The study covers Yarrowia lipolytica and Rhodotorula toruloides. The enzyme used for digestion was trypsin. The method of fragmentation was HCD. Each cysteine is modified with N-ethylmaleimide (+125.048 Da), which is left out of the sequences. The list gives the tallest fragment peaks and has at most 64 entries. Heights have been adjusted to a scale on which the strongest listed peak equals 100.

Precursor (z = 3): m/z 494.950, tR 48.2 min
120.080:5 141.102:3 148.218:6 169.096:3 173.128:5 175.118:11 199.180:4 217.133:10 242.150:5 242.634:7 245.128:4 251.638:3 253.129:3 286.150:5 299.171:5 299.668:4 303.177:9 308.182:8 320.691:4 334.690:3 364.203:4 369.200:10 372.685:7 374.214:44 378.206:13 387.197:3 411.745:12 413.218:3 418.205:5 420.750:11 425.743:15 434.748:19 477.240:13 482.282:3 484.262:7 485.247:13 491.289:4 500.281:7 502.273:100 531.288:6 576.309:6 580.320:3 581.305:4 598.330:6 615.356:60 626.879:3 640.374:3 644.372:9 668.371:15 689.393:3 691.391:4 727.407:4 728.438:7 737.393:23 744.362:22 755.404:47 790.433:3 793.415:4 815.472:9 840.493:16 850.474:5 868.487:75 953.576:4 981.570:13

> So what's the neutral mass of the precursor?
That works out to 1481.828 Da: (m/z − 1.00728) × 3.

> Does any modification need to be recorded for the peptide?
No, none to report.

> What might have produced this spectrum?
TERLPASLLQAQR (99%)

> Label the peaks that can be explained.
141.102 PA-CO internal; 169.096 PA internal; 175.118 y1; 242.150 LQ internal; 251.638 y4++; 286.150 y2-NH3; 299.171 b5++; 299.668 y5-NH3++; 303.177 y2; 308.182 y5++; 334.690 b6++; 369.200 b7-H2O++; 374.214 y3; 378.206 b7++; 387.197 b3; 425.743 b8-H2O++; 434.748 b8++; 482.282 b9-H2O++; 484.262 y4-H2O; 485.247 y4-NH3; 491.289 b9++; 500.281 b4; 502.273 y4; 598.330 y5-NH3; 615.356 y5; 626.879 y11++; 640.374 a6; 668.371 b6; 691.391 y12++; 727.407 a7; 728.438 y6; 737.393 b7-H2O; 755.404 b7; 815.472 y7; 840.493 a8; 850.474 b8-H2O; 868.487 b8; 953.576 a9; 981.570 b9